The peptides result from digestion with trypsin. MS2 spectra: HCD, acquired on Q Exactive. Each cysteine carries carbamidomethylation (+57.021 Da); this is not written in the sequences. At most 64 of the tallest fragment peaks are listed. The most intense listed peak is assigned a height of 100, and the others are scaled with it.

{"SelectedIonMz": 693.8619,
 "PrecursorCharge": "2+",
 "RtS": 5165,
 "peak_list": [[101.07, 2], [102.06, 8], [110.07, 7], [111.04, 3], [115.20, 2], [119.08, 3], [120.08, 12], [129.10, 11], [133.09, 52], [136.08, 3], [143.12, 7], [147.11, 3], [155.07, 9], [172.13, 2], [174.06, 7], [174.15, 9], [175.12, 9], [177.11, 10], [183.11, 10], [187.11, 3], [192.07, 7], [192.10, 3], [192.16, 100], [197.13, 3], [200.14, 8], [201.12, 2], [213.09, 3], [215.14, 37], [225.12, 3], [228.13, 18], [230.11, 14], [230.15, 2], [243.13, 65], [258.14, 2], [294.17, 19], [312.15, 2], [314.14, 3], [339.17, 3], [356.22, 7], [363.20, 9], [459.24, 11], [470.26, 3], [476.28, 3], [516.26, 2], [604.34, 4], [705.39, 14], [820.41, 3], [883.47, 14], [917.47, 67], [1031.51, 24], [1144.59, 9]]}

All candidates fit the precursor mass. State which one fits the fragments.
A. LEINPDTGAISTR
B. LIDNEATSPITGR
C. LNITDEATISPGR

A fits best. Series b and y, matched ions: 14 for A, 1 for B and 2 for C.

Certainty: 90%
Interpreted peaks:
175.12  y1
363.20  y3
476.28  y4
604.34  y6
705.39  y7
820.41  y8
917.47  y9
459.24  y9^2
1031.51  y10
516.26  y10^2
1144.59  y11
243.13  b2
356.22  b3
470.26  b4
225.12  b2-H2O
215.14  a2
183.11  internal IS-H2O
200.14  internal IN-CO
201.12  internal IS
213.09  internal PD
228.13  internal IN
230.11  internal TGA
102.06  imm E